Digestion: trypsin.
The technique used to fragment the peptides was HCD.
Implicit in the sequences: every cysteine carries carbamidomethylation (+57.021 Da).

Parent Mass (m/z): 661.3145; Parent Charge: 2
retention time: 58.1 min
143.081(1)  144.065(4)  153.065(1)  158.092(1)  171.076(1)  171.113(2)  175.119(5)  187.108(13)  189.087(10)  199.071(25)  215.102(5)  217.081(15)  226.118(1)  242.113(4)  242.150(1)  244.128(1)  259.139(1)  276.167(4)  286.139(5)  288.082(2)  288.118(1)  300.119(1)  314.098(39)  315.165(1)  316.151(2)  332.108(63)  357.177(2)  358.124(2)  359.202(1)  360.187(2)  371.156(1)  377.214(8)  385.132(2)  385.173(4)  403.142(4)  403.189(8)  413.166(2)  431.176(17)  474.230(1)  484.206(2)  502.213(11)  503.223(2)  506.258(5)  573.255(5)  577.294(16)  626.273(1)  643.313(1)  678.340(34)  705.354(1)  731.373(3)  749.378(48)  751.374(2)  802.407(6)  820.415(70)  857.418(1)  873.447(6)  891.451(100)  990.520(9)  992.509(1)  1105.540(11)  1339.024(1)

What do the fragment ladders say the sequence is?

The neutral mass is 1320.614 Da for the 2+ precursor at m/z 661.3145.

y ladder, starting at 19.018 for water plus a proton, read from the C-terminus:
y1 175.119: +156.101 = R
y2 276.167: +101.048 = T
y3 377.214: +101.047 = T
y4 506.258: +129.044 = E
y5 577.294: +71.036 = A
y6 678.340: +101.046 = T
y7 749.378: +71.038 = A
y8 820.415: +71.037 = A
y9 891.451: +71.036 = A
y10 990.520: +99.069 = V
y11 1105.540: +115.020 = D
Last y ion to whole peptide (MH+): 216.08 = a gap (could be D + T, or E + S, in either order)

For the b series, read from the N-terminus and start from a proton (1.007):
b2 217.081: +216.074 = a gap (could be D + T, or E + S, in either order)
b3 332.108: +115.027 = D
b4 431.176: +99.068 = V
b5 502.213: +71.037 = A
b6 573.255: +71.042 = A

What the steps support is (216.074 Da)DVAAATAETTR; they leave the rest open.

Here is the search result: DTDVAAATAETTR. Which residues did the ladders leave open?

216.074 Da is DT, whose residues add up to 216.075.
The whole peptide comes to 1320.616 Da, against 1320.614 measured.

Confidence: 99%
Fragment annotation:
891.451 y9
820.415 y8
332.108 b3
749.378 y7
314.098 b3-H2O
678.340 y6
199.071 b2-H2O
431.176 b4
577.294 y5
217.081 b2
187.108 int DV-CO
1105.540 y11
502.213 b5
189.087 a2
990.520 y10
377.214 y3
873.447 y9-H2O
802.407 y8-H2O
215.102 int DV
175.119 y1
286.139 int DVA
506.258 y4
573.255 b6
276.167 y2
731.373 y7-H2O
360.187 y3-NH3
484.206 b5-H2O
413.166 b4-H2O
357.177 int DVAA
171.113 int VA
316.151 int TDV
626.273 b7-H2O
143.081 int AA
359.202 y3-H2O
315.165 int AAAT
242.150 int VAA
226.118 int AAT-H2O
259.139 y2-NH3
244.128 int AAT
158.092 y1-NH3